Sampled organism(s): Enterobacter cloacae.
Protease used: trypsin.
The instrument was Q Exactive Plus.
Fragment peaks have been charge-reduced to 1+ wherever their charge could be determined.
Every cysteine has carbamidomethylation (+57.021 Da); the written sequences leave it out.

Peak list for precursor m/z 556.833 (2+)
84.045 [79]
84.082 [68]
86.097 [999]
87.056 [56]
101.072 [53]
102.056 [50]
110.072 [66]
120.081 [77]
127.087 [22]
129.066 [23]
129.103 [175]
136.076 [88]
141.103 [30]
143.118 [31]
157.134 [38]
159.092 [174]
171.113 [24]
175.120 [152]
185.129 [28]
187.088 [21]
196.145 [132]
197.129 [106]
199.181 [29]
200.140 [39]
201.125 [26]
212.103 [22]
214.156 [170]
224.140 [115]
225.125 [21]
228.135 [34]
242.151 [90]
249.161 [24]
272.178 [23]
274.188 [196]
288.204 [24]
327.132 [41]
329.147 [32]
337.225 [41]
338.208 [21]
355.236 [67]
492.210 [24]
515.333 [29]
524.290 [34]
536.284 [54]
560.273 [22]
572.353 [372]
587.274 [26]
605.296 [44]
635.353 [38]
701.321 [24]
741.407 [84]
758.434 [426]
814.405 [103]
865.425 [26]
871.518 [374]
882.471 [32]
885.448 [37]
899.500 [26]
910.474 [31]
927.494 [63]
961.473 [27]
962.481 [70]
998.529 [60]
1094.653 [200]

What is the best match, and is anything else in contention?
QLLWGNLIR
Estimated probability: 99%

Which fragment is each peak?
immonium L/I 86.10; y6 758.43; y7 871.52; y5 572.35; immonium W 159.09; a2 214.16; y1 175.12; b2-H2O 224.14; b2 242.15; y6-NH3 741.41; immonium Q-NH3 84.05; b3 355.24; immonium N 87.06; a1 101.07; b3-H2O 337.23; NL-CO internal 200.14; b4-NH3 524.29; NL internal 228.14; y4 515.33; y2 288.20; b3-NH3 338.21; b2-NH3 225.13

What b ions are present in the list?
b2 and b3.

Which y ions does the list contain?
y1, y2, y4, y5, y6 and y7.

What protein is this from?
Biotin-dependent carboxyltransferase family protein (HWQ14_20920, A0A7H8UJA0), residues 167 to 175.

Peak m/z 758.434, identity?
What appears at m/z 758.434 is y6, namely the last 6 residues (WGNLIR), charge 1+.